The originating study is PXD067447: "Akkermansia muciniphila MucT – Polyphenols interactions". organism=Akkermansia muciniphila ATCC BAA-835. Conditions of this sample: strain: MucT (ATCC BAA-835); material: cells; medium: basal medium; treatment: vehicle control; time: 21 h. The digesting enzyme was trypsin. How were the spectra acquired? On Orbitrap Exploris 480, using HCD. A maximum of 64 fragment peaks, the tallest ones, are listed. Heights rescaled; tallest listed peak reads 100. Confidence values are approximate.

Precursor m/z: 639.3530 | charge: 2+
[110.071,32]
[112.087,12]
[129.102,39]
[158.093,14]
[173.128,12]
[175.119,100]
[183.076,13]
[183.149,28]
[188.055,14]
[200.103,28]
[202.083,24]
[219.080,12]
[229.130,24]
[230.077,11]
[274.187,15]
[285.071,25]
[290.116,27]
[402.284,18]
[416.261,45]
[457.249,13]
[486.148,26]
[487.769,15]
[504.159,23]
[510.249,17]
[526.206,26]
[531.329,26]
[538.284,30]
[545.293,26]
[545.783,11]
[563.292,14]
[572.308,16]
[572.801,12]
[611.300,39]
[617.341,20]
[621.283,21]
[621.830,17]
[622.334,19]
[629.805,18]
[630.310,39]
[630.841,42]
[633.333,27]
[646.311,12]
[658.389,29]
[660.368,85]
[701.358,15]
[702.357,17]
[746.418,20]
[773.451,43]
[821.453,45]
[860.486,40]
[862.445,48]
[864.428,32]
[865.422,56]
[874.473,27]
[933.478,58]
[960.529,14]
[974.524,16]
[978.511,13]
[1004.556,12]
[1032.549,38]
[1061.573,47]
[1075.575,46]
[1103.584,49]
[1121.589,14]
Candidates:
1) AQTRYLEAVAR, probability 0.99
Modifications: none
Molecular formula: C55H92N18O17
Calculated mass: 1276.6888 Da
Precursor error: +2.1 ppm
Cleavages seen: 7 of 10
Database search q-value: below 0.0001
Protein's organism: Akkermansia muciniphila
Measured neutral mass: 1276.691 Da
Stretches of unproven order: A1-Q2, T3-R4, L6-E7
What each peak is:
112.087 immonium R-NH3
158.093 y1-NH3
175.119 y1
183.076 b2-NH3
200.103 b2
229.130 y2-NH3
416.261 y4
457.249 b4
630.841 parent-NH3^2+
658.389 y6
821.453 y7
862.445 b7
933.478 b8
960.529 y8-NH3
1004.556 a9
1032.549 b9
1061.573 y9-NH3
1103.584 b10
Likely interfering peptide: SMAIQLSGGEKR, charge 2, m/z 638.84; its peaks: b2 219.080, b3 290.116, y6 633.333, y7 746.418, y8 874.473